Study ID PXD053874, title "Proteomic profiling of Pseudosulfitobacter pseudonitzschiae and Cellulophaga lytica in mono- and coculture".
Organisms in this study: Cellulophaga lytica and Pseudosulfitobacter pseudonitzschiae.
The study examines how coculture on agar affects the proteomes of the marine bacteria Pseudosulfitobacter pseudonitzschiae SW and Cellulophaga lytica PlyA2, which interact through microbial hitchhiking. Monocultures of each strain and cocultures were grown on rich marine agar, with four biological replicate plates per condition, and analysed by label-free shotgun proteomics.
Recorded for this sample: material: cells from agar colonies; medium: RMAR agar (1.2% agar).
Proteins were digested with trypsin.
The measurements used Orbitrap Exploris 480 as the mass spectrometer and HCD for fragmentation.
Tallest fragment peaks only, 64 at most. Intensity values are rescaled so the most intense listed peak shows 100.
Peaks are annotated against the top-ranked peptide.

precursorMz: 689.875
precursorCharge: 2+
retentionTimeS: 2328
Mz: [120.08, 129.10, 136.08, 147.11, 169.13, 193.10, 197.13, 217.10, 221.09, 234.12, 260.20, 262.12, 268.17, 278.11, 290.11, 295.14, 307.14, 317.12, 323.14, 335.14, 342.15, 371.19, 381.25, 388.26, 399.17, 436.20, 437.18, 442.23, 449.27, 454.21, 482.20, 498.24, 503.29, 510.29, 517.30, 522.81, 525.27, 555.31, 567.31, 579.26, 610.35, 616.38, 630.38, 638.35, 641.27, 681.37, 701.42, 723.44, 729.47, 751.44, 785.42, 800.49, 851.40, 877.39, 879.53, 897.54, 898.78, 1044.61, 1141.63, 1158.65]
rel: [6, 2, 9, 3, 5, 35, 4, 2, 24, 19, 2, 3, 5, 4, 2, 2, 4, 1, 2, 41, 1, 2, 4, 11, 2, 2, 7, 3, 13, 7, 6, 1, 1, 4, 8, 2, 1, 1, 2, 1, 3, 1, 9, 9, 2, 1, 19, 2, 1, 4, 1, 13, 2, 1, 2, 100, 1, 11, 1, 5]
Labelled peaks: immonium F (120.08), y1-H2O (129.10), immonium Y (136.08), y1 (147.11), int. PV-CO (169.13), a2 (193.10), int. PV (197.13), b2 (221.09), int. NF-CO (234.12), y2 (260.20), int. NF (262.12), int. PVA (268.17), int. YN (278.11), a3 (307.14), b3-H2O (317.12), b3 (335.14), int. ALEG (371.19), int. PVAL (381.25), y4 (388.26), y9^2 (449.27), a4 (454.21), b4 (482.20), int. PVALE (510.29), y5 (517.30), y10^2 (522.81), int. PVALEG (567.31), b5 (579.26), y6 (630.38), y7 (701.42), y8 (800.49), y9-H2O (879.53), y9 (897.54), y10 (1044.61), y11-NH3 (1141.63), y11 (1158.65)
Suggested sequence: GYNFPVALEGALK
Match probability: 0.99
Modifications: none
Formula: C65H99N15O18
Calculated monoisotopic mass: 1377.7293 Da
Bond coverage: 10 of 12
Organism: Cellulophaga lytica
Neutral mass: 1377.735 Da